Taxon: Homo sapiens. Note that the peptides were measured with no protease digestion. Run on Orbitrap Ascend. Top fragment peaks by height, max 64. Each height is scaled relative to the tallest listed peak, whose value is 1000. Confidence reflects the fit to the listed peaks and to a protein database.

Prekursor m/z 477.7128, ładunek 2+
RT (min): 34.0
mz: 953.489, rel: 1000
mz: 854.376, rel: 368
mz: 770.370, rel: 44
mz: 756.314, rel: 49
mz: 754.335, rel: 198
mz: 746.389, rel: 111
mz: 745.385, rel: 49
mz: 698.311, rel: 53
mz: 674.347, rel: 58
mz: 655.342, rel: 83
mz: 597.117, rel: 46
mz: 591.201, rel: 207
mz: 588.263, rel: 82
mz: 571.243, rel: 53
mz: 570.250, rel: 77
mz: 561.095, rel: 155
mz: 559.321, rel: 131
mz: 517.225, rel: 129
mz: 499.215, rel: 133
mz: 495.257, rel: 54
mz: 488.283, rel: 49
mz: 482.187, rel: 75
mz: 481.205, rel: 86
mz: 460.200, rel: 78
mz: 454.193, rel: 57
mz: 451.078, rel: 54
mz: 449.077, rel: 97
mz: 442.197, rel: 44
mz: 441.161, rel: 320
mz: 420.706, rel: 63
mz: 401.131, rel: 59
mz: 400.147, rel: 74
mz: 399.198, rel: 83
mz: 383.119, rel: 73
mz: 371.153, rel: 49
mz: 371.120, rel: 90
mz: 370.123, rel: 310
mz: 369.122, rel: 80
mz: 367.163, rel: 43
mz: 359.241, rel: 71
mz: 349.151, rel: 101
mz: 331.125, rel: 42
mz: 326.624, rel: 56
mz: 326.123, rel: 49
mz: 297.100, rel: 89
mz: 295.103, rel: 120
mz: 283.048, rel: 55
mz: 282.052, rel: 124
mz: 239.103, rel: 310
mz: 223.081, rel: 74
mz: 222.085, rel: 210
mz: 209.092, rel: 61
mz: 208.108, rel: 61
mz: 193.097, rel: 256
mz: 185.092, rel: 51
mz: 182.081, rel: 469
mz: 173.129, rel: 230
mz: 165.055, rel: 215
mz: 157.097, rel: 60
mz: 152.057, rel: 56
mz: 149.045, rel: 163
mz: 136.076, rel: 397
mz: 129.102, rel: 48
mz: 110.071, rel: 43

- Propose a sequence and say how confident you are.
  * QSDSVAQGY: very strong, 99%

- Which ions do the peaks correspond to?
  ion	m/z
y(1)	182.081
y(2)	239.103
y(3)	367.163
b(3)	331.125
b(5)	517.225
b(6)	588.263
y(3)-H2O	349.151
b(4)-H2O	400.147
b(4)-NH3	401.131
b(5)-H2O	499.215
b(6)-H2O	570.250
b(7)-H2O	698.311
b(8)-NH3	756.314
immonium Y	136.076

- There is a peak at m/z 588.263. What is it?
  m/z 588.263 = b(6); the first 6 residues (QSDSVA), charge 1+.

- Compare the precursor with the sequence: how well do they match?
  Calculation gives m/z 477.7118, hence an error of +2.1 ppm.

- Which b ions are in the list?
  b3, b5 and b6.

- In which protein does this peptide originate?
  Isocitrate dehydrogenase [NADP] cytoplasmic (IDH1, O75874), residues 277 to 285.